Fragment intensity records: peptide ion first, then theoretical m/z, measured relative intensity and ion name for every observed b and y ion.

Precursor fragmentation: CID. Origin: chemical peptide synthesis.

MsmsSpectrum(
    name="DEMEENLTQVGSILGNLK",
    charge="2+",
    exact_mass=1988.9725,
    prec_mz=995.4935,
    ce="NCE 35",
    mass=[374.240, 376.117, 431.261, 505.160, 544.345, 565.332, 634.202, 657.429, 678.896, 743.417, 744.461, 748.245, 801.483, 861.329, 873.459, 900.551, 937.980, 962.377, 1028.610, 1090.436, 1129.658, 1189.504, 1242.742, 1246.526, 1333.558, 1356.785, 1446.642, 1485.827, 1559.726, 1614.870, 1616.747, 1730.790, 1745.910, 1843.874],
    int=[2.2, 0.9, 15.7, 2.4, 21.2, 0.5, 3.1, 7.1, 0.4, 2.3, 15.1, 3.2, 100.0, 24.1, 5.8, 48.2, 5.5, 10.9, 25.1, 11.5, 49.0, 43.7, 10.2, 7.3, 2.9, 12.0, 7.0, 5.6, 10.9, 1.5, 2.3, 3.1, 0.5, 3.5],
    assignment=["y3", "b3", "y4", "b4", "y5", "y11++", "b5", "y6", "y13++", "y14++", "y7", "b6", "y8", "b7", "y16++", "y9", "y17++", "b8", "y10", "b9", "y11", "b10", "y12", "b11", "b12", "y13", "b13", "y14", "b14", "y15", "b15", "b16", "y16", "b17"]
)

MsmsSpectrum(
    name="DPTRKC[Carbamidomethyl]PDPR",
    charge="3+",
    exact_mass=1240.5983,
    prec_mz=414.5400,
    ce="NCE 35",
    mass=[175.119, 213.087, 242.629, 272.172, 314.135, 322.645, 379.684, 387.199, 428.211, 464.743, 484.251, 485.724, 515.267, 534.251, 563.793, 598.331, 644.282, 758.361, 772.377],
    int=[1.6, 1.2, 0.5, 69.0, 0.2, 1.0, 3.2, 2.0, 30.0, 1.0, 3.1, 100.0, 3.3, 1.1, 0.8, 1.3, 0.4, 1.3, 0.1],
    assignment=["y1", "b2", "y4++", "y2", "b3", "y5++", "b6++", "y3", "b7++", "y7++", "y4", "b8++", "y8++", "b9++", "y9++", "b5", "y5", "b6", "y6"]
)

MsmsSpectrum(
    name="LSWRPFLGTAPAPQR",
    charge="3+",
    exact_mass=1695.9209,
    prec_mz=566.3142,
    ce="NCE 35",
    mass=[175.119, 200.619, 201.123, 236.137, 272.156, 284.664, 303.178, 320.182, 370.706, 387.203, 394.216, 399.217, 400.230, 450.758, 455.759, 471.267, 479.269, 529.293, 529.793, 543.304, 568.320, 577.819, 639.357, 640.357, 649.356, 697.883, 740.405, 748.910, 761.912, 787.425, 792.426, 797.426, 900.509, 910.510, 957.531, 1058.578, 1129.615, 1154.632, 1297.705],
    int=[10.1, 4.3, 3.2, 2.6, 3.5, 100.0, 2.6, 13.9, 4.5, 6.2, 4.7, 5.9, 59.5, 15.2, 10.2, 21.8, 20.1, 11.1, 50.1, 53.4, 65.1, 8.3, 18.8, 31.0, 49.1, 4.1, 36.7, 16.9, 11.3, 11.4, 9.3, 7.7, 14.1, 2.5, 6.0, 5.5, 29.5, 0.2, 0.6],
    assignment=["y1", "y3++", "b2", "y4++", "b4++", "y5++", "y2", "y6++", "y7++", "b3", "b6++", "y8++", "y3", "b7++", "y9++", "y4", "b8++", "y10++", "b9++", "b4", "y5", "y11++", "y6", "b5", "b12++", "b13++", "y7", "y13++", "b14++", "b6", "y14++", "y8", "b7", "y9", "b8", "b9", "b10", "y11", "b12"]
)

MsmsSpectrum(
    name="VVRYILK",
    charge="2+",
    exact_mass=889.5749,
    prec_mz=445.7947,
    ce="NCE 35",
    mass=[147.113, 199.144, 260.197, 316.200, 346.726, 355.245, 373.281, 396.261, 518.309, 536.344, 631.393, 692.445, 744.477, 791.514],
    int=[14.2, 1.4, 10.0, 1.6, 0.9, 3.0, 1.9, 3.4, 2.7, 3.6, 38.8, 9.7, 100.0, 2.0],
    assignment=["y1", "b2", "y2", "b5++", "y5++", "b3", "y3", "y6++", "b4", "y4", "b5", "y5", "b6", "y6"]
)